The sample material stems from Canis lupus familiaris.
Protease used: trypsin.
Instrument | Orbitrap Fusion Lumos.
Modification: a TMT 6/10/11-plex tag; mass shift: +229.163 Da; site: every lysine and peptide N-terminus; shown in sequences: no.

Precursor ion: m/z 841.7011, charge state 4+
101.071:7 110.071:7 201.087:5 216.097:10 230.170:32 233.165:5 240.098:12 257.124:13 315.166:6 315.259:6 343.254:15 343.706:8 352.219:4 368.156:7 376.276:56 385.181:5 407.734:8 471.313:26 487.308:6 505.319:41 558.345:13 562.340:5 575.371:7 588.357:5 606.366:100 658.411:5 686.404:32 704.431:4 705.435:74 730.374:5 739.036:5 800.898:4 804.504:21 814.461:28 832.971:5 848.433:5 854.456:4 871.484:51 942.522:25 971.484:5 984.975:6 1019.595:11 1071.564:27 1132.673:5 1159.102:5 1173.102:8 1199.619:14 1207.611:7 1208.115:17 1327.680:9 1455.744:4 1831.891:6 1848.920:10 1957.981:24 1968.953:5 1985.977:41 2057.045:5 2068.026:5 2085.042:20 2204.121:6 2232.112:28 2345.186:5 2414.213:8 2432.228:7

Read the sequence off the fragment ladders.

The precursor is at m/z 841.7011, its charge is 4+, and its neutral mass is 3362.775 Da.

y ladder from the C-terminus, baseline water + proton = 19.018:
y1 376.276: +357.258 = K(+229.16)
y2 505.319: +129.043 = E
y3 606.366: +101.047 = T
y4 705.435: +99.069 = V
y5 804.504: +99.069 = V
y7 1019.595: +215.091 = tentatively N + T, or Q + S, order unknown
y8 1132.673: +113.078 = L/I
How far from the last y ion to MH+? 2231.11 = an open gap

b-ion series, N-terminus onward, starting at 1.007 (a proton):
b1 343.254: +342.247 = L/I with the terminal +229.16
b2 471.313: +128.059 = Q
b3 558.345: +87.032 = S
b4 686.404: +128.059 = Q
b5 814.461: +128.057 = Q
b6 871.484: +57.023 = G
b7 942.522: +71.038 = A
b8 1071.564: +129.042 = E
b9 1199.619: +128.055 = Q
b10 1327.680: +128.061 = Q
b11 1455.744: +128.064 = Q
b? 1848.920: +393.176 = an open gap
b? 1985.977: +137.057 = H
b? 2085.042: +99.065 = V
b? 2232.112: +147.070 = F
b? 2345.186: +113.074 = L/I
b? 2432.228: +87.042 = S

Across the two ladders, b 2432.228 to the complement of y 804.504: 128.06 = Q

The steps fix LQSQQGAEQQQ[gap 393.176]HVFLSQVVTEK, where a mass stands for residues that they leave open. I and L are not distinguished.

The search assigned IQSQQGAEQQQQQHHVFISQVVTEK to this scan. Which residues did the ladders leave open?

Gap 393.176 -> QQH (393.176)
Whole peptide: calculated 3362.774 Da, measured 3362.775.

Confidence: 99%
Annotated peaks:
101.071	imm. Q
110.071	imm. H
201.087	internal AE
216.097	internal QS
230.170	tag ion
257.124	internal QQ
315.166	internal SQV
315.259	a1
343.254	b1
376.276	y1
385.181	internal QQQ
471.313	b2
487.308	y2-H2O
505.319	y2
558.345	b3
588.357	y3-H2O
606.366	y3
658.411	a4
686.404	b4
705.435	y4
804.504	y5
814.461	b5
854.456	b6-NH3
871.484	b6
942.522	b7
984.975	b15-NH3^2+
1019.595	y7
1071.564	b8
1132.673	y8
1173.102	b18^2+
1199.619	b9
1207.611	b19-H2O^2+
1208.115	b19-NH3^2+
1327.680	b10
1455.744	b11
1831.891	b14-NH3
1848.920	b14
1957.981	a15
1968.953	b15-NH3
1985.977	b15
2057.045	a16
2068.026	b16-NH3
2085.042	b16
2204.121	a17
2232.112	b17
2345.186	b18
2414.213	b19-H2O
2432.228	b19